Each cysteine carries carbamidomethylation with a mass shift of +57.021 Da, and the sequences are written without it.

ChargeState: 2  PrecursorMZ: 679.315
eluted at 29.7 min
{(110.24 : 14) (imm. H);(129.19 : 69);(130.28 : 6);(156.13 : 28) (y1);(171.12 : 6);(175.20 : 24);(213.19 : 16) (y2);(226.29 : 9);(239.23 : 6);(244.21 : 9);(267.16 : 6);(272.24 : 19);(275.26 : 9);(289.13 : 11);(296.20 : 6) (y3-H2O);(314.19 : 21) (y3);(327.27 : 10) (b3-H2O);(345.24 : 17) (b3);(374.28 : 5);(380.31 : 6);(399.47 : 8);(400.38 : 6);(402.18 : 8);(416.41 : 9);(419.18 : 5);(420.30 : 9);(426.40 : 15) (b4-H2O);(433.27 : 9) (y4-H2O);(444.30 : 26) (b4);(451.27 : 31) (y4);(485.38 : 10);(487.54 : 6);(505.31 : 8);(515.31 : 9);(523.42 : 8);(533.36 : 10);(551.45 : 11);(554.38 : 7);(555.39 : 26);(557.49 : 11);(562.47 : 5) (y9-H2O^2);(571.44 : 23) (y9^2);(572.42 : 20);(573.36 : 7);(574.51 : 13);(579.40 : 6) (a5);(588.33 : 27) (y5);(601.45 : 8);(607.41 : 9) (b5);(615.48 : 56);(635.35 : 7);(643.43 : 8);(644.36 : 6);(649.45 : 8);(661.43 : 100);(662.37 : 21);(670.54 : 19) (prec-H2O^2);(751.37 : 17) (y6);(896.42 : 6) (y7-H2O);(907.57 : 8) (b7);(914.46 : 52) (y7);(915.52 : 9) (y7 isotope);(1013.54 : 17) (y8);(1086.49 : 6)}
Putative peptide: TDKVYYHHTGH
Confidence: secure, 99%
PTMs: none
Chemical formula: C61H84N18O18
Calculated mass: 1356.6211 Da
Share of listed intensity explained: 40%
Cleavages seen: 9 of 10
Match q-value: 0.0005
Neutral mass: 1356.615 Da
Specificity: one end was not made by the enzyme

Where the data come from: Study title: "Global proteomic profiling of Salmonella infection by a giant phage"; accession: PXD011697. Sample conditions: organism: Salmonella enterica serovar Typhimurium; material: cells; medium: M9CA medium with glucose. Peptides were generated by digestion with trypsin. The instrument used was Orbitrap Fusion Lumos. Fragment tolerance: 0.5 m/z.